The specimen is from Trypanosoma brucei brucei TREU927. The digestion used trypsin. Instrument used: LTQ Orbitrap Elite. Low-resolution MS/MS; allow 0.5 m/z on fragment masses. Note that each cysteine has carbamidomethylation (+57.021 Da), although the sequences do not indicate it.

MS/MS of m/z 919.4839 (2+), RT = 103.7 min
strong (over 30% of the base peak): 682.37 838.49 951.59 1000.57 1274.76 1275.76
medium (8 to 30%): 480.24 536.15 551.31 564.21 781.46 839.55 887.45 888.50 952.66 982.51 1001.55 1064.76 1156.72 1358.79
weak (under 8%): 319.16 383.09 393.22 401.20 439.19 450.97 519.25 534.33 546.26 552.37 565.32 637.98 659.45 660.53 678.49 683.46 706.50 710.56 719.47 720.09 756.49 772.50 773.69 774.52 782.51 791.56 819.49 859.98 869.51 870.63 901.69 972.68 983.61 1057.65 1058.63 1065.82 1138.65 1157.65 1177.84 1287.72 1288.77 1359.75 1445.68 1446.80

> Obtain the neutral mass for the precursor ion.
Neutral mass: 1836.953 Da; formula: (m/z − 1.00728) × 2.

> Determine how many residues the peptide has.
17 residues in total.

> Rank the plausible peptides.
DLGDYPLLLGVMASFAR, 0.90

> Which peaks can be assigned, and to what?
393.22 y3
401.20 b4
480.24 y4
534.33 y5-NH3
536.15 a5
546.26 b5-H2O
551.31 y5
552.37 y5 M+1
564.21 b5
565.32 b5 M+1
637.98 y12^2
682.37 y6
683.46 y6 M+1
719.47 y13^2
756.49 b7-H2O
774.52 b7
781.46 y7
782.51 y7 M+1
838.49 y8
839.55 y8 M+1
869.51 b8-H2O
870.63 b8-H2O M+1
887.45 b8
888.50 b8 M+1
951.59 y9
952.66 y9 M+1
982.51 b9-H2O
983.61 b9-H2O M+1
1000.57 b9
1001.55 b9 M+1
1057.65 b10
1058.63 b10 M+1
1064.76 y10
1065.82 y10 M+1
1138.65 b11-H2O
1156.72 b11
1157.65 b11 M+1
1177.84 y11
1274.76 y12
1275.76 y12 M+1
1287.72 b12
1288.77 b12 M+1
1358.79 b13
1359.75 b13 M+1
1445.68 b14
1446.80 b14 M+1

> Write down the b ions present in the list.
b4, b5, b7, b8, b9, b10, b11, b12, b13 and b14.

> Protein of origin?
Uncharacterized protein (Tb06.3A7.700, Q585C7), residues 382 to 398.